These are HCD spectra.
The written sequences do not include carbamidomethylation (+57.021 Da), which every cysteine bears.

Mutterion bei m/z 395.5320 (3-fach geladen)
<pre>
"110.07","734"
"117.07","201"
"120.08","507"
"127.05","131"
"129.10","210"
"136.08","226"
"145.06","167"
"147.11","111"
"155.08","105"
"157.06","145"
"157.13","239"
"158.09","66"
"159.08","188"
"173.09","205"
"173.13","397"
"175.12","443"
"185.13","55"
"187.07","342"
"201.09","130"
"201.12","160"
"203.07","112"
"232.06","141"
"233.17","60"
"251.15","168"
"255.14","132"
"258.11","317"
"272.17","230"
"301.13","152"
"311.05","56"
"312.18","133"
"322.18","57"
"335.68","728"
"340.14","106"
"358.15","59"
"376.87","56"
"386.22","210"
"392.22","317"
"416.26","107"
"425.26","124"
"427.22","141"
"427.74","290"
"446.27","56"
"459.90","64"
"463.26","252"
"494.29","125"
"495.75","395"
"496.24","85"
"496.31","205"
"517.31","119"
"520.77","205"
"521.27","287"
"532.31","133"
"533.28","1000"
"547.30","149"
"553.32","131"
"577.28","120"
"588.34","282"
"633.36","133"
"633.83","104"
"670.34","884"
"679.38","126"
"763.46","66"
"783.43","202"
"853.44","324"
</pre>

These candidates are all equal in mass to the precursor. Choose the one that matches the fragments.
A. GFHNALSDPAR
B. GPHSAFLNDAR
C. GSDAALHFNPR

GSDAALHFNPR, labeled C.

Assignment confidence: 0.99
Fragment annotation: 175.12 y1; 272.17 y2; 386.22 y3; 533.28 y4; 670.34 y5; 335.68 y5^2+; 783.43 y6; 392.22 y6^2+; 427.74 y7^2+; 463.26 y8^2+; 520.77 y9^2+; 145.06 b2; 158.09 y1-NH3; 255.14 y2-NH3; 127.05 b2-H2O; 117.07 a2; 157.13 internal-AL-CO; 159.08 internal-DA-CO; 185.13 internal-AL; 187.07 internal-DA; 203.07 internal-SD; 251.15 internal-LH; 258.11 internal-DAA; 110.07 Imm-H; 120.08 Imm-F